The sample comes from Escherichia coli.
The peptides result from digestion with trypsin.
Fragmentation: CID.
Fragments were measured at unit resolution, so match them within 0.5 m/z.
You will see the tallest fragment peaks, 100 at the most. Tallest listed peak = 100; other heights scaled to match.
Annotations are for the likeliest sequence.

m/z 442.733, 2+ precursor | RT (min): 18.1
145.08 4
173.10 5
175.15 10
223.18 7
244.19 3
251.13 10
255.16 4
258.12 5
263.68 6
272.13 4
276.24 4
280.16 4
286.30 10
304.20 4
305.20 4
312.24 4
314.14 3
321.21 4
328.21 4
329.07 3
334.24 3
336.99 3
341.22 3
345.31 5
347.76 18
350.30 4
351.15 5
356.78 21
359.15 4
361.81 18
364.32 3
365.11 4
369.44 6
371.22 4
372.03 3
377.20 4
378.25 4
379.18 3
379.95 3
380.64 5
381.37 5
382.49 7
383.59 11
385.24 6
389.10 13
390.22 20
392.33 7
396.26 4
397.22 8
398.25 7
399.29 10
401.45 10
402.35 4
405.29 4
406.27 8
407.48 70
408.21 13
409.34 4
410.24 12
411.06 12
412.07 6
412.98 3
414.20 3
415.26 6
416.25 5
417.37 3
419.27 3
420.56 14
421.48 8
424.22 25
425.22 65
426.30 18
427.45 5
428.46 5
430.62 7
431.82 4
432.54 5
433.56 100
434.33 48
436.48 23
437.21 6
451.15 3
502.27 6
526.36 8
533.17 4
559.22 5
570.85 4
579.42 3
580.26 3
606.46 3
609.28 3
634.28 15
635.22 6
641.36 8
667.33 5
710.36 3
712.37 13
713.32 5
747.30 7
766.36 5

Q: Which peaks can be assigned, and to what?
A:
  175.15 y1
  276.24 y2
  389.10 y3
  526.36 y4
  641.36 y5
  712.37 y6
  356.78 y6^2
  173.10 b2
  244.19 b3
  359.15 b4
  609.28 b6
  710.36 b7
  145.08 a2
  433.56 prec-H2O^2
  713.32 y6+i

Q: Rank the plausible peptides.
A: TAADHLTR
Est. probability: 99%
Alternatives: -

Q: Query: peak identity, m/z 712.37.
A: The identity of the m/z 712.37 peak is y6: the last 6 residues (ADHLTR), charge 1+.

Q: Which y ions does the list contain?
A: y1, y2, y3, y4, y5 and y6.

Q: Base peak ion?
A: m/z 433.56 represents prec-H2O^2, namely the whole peptide after loss of water.

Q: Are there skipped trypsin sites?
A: The peptide contains none.